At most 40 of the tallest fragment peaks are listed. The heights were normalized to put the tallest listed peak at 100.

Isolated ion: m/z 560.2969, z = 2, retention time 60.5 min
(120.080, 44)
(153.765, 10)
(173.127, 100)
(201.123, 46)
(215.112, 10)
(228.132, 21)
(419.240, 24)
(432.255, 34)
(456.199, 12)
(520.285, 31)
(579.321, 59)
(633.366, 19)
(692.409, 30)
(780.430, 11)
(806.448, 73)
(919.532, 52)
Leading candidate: (pyro)-QEVFLTPFR (confidence 99%)
PTMs: cyclisation to pyroglutamate on the N-terminus | Precursor mass error: +2.9 ppm | Organism: Caenorhabditis elegans | Neutral mass: 1118.579 Da | Order taken from the database: Q1-V3, P7-R9
Explained peaks: F immonium at 120.08 | y4 at 520.29 | y3 at 419.24 | y5 at 633.37 | y6 at 780.43

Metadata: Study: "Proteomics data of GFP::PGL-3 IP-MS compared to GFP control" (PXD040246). Sample organism: Caenorhabditis elegans. Recorded for this sample: material: embryos; treatment: heat stress (26 °C); extract: GFP-Trap immunoprecipitation. The digestion used trypsin. Precursors were fragmented using HCD; instrument: Orbitrap Exploris 480.